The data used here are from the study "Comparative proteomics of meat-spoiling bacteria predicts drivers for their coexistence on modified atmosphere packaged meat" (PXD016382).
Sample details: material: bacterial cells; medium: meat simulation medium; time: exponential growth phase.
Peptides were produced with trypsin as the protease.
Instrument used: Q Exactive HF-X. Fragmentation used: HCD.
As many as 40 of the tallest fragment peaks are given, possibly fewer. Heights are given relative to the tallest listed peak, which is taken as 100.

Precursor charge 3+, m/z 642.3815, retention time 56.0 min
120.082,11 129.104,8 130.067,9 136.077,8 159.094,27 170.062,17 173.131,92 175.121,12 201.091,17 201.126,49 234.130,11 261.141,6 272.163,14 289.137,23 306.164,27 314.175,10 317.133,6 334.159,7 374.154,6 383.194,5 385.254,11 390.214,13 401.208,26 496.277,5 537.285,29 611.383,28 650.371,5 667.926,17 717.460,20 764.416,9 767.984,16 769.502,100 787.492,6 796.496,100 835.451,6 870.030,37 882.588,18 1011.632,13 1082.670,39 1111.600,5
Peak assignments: immonium F = 120.082, immonium W = 159.094, y1 = 175.121, a2 = 306.164, b2 = 334.159, y11++ = 611.383, y12++ = 667.926, y13++ = 717.460, y14++ = 767.984, y15-H2O++ = 787.492, y15++ = 796.496, y16++ = 870.030
Assignment: WFGTVIPRPGVNTVILR
Assignment confidence: firm
Modifications: none; Formula: C91H145N25O21; Precursor error: +9.3 ppm; Matched intensity: 36%; Bond coverage: 7 of 16
Apparently also in the isolation window: SLEAADKVYLANIFGSAR, charge 3, m/z 642.35; its peaks: b2 = 201.126, y4 = 390.214, b4 = 401.208, y5 = 537.285, y6 = 650.371, y7 = 764.416, y8 = 835.451, y10 = 1111.600